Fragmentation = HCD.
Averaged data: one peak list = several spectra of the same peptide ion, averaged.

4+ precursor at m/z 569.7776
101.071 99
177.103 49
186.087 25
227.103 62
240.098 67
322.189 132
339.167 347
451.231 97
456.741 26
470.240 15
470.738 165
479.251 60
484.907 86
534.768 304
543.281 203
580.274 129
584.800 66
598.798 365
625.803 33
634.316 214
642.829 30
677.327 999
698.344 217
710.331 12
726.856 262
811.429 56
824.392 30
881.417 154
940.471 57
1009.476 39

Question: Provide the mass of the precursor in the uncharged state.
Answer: 2275.081 Da, calculated as (m/z − 1.00728) × 4.

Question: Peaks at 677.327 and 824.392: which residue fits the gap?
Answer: The interval measures 147.065 and matches phenylalanine (F), residue mass 147.068.

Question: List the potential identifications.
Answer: (+144.10)-GVMEHLEQQAQGFPEEFR - 0.99

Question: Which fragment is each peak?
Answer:
* 101.071 = immonium Q
* 186.087 = int(QG)
* 227.103 = int(PE)
* 322.189 = y2
* 339.167 = y5++
* 451.231 = y3
* 470.738 = b7++
* 534.768 = b8++
* 580.274 = y4
* 598.798 = b9++
* 625.803 = b10-NH3++
* 634.316 = b10++
* 677.327 = y5
* 698.344 = b5
* 726.856 = b12++
* 811.429 = b6
* 824.392 = y6
* 881.417 = y7
* 940.471 = b7
* 1009.476 = y8

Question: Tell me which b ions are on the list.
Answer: b5, b6, b7, b8, b9, b10 and b12.

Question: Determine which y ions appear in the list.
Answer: y2, y3, y4, y5, y6, y7 and y8.

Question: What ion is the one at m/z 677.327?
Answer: The peak at m/z 677.327 is y5: the last 5 residues (PEEFR), charge 1+.